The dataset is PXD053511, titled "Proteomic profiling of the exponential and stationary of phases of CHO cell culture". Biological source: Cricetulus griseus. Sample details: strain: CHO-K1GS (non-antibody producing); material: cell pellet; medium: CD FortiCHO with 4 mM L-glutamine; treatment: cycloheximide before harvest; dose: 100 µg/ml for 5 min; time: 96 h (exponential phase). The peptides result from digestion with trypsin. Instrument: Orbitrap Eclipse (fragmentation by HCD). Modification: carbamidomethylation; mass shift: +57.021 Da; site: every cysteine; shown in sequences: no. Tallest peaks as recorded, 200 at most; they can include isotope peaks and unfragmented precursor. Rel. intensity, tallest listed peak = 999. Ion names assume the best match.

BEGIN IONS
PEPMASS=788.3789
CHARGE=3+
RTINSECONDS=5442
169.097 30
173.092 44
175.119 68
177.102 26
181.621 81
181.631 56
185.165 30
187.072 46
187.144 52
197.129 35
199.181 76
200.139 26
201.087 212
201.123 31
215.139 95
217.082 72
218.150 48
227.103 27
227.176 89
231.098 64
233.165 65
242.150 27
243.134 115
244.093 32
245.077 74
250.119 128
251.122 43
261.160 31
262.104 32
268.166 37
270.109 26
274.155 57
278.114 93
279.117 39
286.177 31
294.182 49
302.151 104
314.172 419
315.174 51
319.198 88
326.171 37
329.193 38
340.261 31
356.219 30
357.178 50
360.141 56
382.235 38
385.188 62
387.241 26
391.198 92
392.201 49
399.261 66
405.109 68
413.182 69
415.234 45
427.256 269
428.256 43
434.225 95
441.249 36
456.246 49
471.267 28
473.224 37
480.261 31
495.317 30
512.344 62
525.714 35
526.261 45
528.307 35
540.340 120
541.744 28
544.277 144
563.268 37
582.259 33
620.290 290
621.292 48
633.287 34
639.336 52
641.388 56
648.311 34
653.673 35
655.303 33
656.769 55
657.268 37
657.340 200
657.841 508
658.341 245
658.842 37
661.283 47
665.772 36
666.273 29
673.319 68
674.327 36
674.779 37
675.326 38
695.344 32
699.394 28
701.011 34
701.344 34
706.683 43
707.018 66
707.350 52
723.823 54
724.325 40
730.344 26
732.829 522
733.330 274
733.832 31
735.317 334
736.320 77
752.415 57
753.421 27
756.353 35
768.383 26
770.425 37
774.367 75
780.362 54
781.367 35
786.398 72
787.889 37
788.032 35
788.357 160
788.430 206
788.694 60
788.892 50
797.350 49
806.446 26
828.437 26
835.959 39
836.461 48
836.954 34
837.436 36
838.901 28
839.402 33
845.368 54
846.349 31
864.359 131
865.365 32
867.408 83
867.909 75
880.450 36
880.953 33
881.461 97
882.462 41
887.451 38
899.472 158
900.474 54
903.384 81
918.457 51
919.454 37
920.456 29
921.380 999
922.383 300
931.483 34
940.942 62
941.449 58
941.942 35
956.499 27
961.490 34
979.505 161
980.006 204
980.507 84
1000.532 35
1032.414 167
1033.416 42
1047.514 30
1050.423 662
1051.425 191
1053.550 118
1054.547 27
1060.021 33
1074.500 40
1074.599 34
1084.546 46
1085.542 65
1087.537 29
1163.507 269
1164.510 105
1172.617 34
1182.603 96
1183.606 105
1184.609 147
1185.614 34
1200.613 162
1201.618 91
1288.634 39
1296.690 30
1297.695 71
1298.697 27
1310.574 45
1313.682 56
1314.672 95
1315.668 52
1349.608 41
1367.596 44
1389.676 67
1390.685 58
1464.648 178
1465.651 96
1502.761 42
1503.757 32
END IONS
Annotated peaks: 173.092: a2, 187.072: internal EG, 187.144: internal LT-CO, 197.129: internal LT-H2O, 199.181: internal LL-CO, 200.139: y2-H2O, 201.087: b2, 201.123: y2-NH3, 215.139: internal LT, 217.082: internal DT, 218.150: y2, 227.103: internal EP, 227.176: internal LL, 231.098: internal TE, 233.165: internal FL-CO, 243.134: internal EL, 245.077: internal ED, 261.160: internal FL, 286.177: a3, 302.151: internal PGF, 314.172: b3, 315.174: b3 isotope, 319.198: y3, 340.261: internal LLL, 356.219: internal ELL, 360.141: internal TEE, 399.261: a4, 415.234: internal PGFL, 427.256: b4, 428.256: b4 isotope, 434.225: y4, 473.224: internal LTEE, 512.344: a5, 525.714: y10++, 540.340: b5, 544.277: internal PGFLE, 563.268: y5, 582.259: y11++, 620.290: y6, 621.292: y6 isotope, 641.388: b6, 723.823: y14-H2O++, 724.325: y14-H2O++ isotope, 732.829: y14++, 733.330: y14++ isotope, 733.832: y14++ 2nd isotope, 735.317: y7, 736.320: y7 isotope, 752.415: b7-H2O, 753.421: b7-H2O isotope, 770.425: b7, 797.350: y15++, 846.349: y8-H2O, 864.359: y8, 865.365: y8 isotope, 881.461: b8-H2O, 882.462: b8-H2O isotope, 899.472: b8, 900.474: b8 isotope, 921.380: y9, 922.383: y9 isotope, 1032.414: y10-H2O, 1033.416: y10-H2O isotope, 1050.423: y10, 1051.425: y10 isotope, 1053.550: b10, 1054.547: b10 isotope, 1163.507: y11, 1164.510: y11 isotope, 1172.617: a11, 1182.603: b11-H2O, 1183.606: b11-H2O isotope, 1184.609: b11-H2O 2nd isotope, 1185.614: b11-H2O 3rd isotope, 1200.613: b11, 1201.618: b11 isotope, 1310.574: y12, 1367.596: y13, 1464.648: y14, 1465.651: y14 isotope
Peptide matches:
* AELLLTEEPGFLEGEDGEDTAK (99%)
Modified residues: none; Elemental formula: C102H159N23O41; Precursor mass error: +3.6 ppm; Bonds covered: 19 of 21; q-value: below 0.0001; Measured neutral mass: 2362.115 Da; Order not fixed by the main ion series: A1-E2, A21-K22